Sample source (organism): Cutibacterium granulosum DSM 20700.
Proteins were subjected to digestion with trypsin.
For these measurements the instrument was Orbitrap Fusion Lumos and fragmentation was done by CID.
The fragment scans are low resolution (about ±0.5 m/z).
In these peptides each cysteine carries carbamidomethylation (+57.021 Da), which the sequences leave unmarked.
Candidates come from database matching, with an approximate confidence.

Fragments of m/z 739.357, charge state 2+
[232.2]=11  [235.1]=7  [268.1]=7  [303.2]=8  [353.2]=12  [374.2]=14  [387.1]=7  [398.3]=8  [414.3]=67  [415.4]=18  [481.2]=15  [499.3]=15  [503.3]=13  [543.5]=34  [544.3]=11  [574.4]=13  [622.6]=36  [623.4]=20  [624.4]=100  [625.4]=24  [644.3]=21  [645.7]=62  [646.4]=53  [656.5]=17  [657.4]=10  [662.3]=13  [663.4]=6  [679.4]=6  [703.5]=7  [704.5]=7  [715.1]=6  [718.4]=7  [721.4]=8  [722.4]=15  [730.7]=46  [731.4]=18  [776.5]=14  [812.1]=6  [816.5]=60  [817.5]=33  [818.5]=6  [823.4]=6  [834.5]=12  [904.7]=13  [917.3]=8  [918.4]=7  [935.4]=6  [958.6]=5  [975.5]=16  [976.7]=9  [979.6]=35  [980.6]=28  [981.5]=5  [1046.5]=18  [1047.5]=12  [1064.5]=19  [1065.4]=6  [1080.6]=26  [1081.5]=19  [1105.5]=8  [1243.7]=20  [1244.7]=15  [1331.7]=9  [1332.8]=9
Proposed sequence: YAYTYCIEPGIK
Est. probability: 99%
Mods: only the fixed ones
Order not fixed by the main ion series: Y1-A2, P9-I11
Annotation: 235.1 b2, 398.3 b3, 414.3 y4, 415.4 y4 13C, 481.2 b4-H2O, 499.3 b4, 543.5 y5, 544.3 y5 13C, 622.6 y10^2, 644.3 b5-H2O, 656.5 y6, 662.3 b5, 663.4 b5 13C, 730.7 precursor-H2O^2, 816.5 y7, 817.5 y7 13C, 935.4 b7, 979.6 y8, 980.6 y8 13C, 1046.5 b8-H2O, 1047.5 b8-H2O 13C, 1064.5 b8, 1065.4 b8 13C, 1080.6 y9, 1081.5 y9 13C, 1243.7 y10, 1244.7 y10 13C, 1331.7 b11